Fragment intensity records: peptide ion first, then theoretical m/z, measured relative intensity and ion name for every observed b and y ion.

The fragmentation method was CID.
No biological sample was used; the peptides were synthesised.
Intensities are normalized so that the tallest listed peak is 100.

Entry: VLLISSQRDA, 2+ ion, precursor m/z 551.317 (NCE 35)
205.082	3	y2
213.160	26	b2
326.244	40	b3
361.183	7	y3
388.698	2	y7++
439.328	32	b4
445.241	29	y8++
449.279	12	b8++
489.242	14	y4
501.783	8	y9++
506.793	98	b9++
526.360	15	b5
576.274	29	y5
613.392	4	b6
663.306	100	y6
741.451	6	b7
776.390	49	y7
889.474	55	y8
897.552	12	b8
1002.558	1	y9
1012.579	1	b9

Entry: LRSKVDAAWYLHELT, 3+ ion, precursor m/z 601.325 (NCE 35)
350.211	14	b6++
362.192	5	y3
385.730	8	b7++
421.248	11	b8++
481.243	35	y7++
485.319	3	b4
499.251	5	y4
514.288	19	b9++
516.761	3	y8++
552.280	76	y9++
584.388	5	b5
595.819	3	b10++
612.335	5	y5
652.362	5	b11++
699.415	5	b6
720.891	24	b12++
770.452	5	b7
775.398	14	y6
785.412	65	b13++
841.954	100	b14++
961.478	14	y7
1032.515	3	y8
1103.552	3	y9

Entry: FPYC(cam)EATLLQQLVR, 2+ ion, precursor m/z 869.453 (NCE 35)
274.187	7	y2
387.271	10	y3
408.192	8	b3
515.330	28	y4
568.222	11	b4
643.389	70	y5
697.265	17	b5
747.393	5	y12++
756.473	100	y6
768.302	16	b6
795.919	34	y13++
970.604	78	y8
982.434	14	b8
1041.641	64	y9
1095.518	13	b9
1170.684	49	y10
1223.577	11	b10
1330.715	49	y11
1351.635	6	b11
1464.719	6	b12
1493.778	26	y12
1563.788	10	b13

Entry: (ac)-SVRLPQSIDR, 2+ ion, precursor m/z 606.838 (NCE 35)
175.119	16	y1
229.118	2	b2
290.146	4	y2
298.182	2	b5++
358.190	8	y6++
362.211	2	b6++
385.219	33	b3
403.230	3	y3
405.727	2	b7++
414.732	4	y7++
490.262	11	y4
492.783	7	y8++
498.303	22	b4
519.783	3	b9++
542.317	12	y9++
595.356	4	b5
618.321	4	y5
715.373	100	y6
723.415	21	b6
810.447	17	b7
828.457	42	y7
923.531	17	b8
1038.558	100	b9